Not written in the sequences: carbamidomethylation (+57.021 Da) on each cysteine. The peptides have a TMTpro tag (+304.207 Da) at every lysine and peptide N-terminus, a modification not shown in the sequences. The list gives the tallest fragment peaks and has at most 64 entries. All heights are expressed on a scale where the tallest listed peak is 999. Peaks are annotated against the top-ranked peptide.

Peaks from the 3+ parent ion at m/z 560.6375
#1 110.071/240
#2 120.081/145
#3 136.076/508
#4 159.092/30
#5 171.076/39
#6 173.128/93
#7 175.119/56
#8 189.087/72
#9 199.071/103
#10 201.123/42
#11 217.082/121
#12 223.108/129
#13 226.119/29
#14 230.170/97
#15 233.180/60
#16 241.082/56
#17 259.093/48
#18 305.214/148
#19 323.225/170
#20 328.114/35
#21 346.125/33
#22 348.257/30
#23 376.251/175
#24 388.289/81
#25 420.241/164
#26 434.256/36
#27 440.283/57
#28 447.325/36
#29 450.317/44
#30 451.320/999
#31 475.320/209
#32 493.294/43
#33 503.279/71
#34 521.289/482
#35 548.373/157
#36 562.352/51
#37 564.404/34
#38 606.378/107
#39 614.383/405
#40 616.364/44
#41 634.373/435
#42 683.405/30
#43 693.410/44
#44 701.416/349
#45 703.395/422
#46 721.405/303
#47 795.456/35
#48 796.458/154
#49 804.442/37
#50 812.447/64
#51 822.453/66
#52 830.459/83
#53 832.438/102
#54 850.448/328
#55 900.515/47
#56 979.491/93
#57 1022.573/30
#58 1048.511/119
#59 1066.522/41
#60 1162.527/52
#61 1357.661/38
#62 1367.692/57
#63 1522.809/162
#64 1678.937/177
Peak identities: 451.320 -> y1 +K; 614.383 -> y2 +Y; 701.416 -> y3 +S; 830.459 -> y4 +E; 420.241 -> b1 +D; 521.289 -> b2 +T; 634.373 -> b3 +L; 721.405 -> b4 +S; 850.448 -> b5 +E; 979.491 -> b6 +E; 1066.522 -> b7 +S; 683.405 -> y3-H2O; 812.447 -> y4-H2O; 503.279 -> b2-H2O; 616.364 -> b3-H2O; 703.395 -> b4-H2O; 832.438 -> b5-H2O; 1048.511 -> b7-H2O; 493.294 -> a2; 606.378 -> a3; 693.410 -> a4; 822.453 -> a5; 173.128 -> internal LS-CO; 189.087 -> internal SE-CO; 199.071 -> internal SE-H2O; 201.123 -> internal LS; 217.082 -> internal SE; 241.082 -> internal EE-H2O; 259.093 -> internal EE; 328.114 -> internal SEE-H2O; 346.125 -> internal SEE; 136.076 -> imm. Y; 305.214 -> tag ion
Proposed peptide: DTLSEESYK
Probability correct: 99%
PTMs: only the fixed ones
Elemental formula: C61[13C]14H120N12[15N]4O26
Mass error: -0.2 ppm
Bonds covered: 8 of 8
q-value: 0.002
Order taken from the database: none

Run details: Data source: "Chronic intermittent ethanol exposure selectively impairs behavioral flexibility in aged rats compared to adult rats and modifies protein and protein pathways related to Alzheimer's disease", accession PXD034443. Source species: Rattus norvegicus. Recorded for this sample: material: hippocampus; time: young adult (8 weeks old at start); tmt mix: ethanol gavage and water gavage rats; fraction: 15. The sample was digested using trypsin. MS/MS acquired on Q Exactive HF.